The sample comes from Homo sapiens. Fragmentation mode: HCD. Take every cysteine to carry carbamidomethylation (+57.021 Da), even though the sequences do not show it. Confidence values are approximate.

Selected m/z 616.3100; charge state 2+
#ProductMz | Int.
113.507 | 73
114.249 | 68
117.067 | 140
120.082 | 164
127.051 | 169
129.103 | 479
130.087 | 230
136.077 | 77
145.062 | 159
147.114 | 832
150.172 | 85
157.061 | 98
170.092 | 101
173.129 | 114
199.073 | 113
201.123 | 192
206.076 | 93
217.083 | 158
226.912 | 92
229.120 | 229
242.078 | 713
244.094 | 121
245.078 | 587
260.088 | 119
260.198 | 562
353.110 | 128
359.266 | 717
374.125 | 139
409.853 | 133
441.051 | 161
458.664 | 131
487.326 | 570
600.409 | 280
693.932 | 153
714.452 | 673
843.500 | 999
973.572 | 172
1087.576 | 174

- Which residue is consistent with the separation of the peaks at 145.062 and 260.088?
  Gap 115.026: aspartate (D), residue mass 115.027.

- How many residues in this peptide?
  11 residues long.

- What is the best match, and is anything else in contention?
  GSDEENIQVLK
Estimated confidence: probable, 90%

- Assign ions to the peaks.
  843.500 y7, 147.114 y1, 359.266 y3, 242.078 b3-H2O, 714.452 y6, 245.078 internal-DE, 487.326 y4, 260.198 y2, 129.103 y1-H2O, 600.409 y5, 130.087 y1-NH3, 1087.576 y9, 127.051 b2-H2O, 145.062 b2, 217.083 internal-DE-CO, 117.067 a2, 244.094 internal-EN, 260.088 b3

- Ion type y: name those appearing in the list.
  y1, y2, y3, y4, y5, y6, y7 and y9.

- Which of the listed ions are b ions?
  b2 and b3.

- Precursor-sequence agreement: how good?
  The calculated m/z equals 616.3119; accordingly, the error equals -3.0 ppm.

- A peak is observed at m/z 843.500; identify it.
  The ion at m/z 843.500 is y7, corresponding to the last 7 residues (ENIQVLK), charge 1+.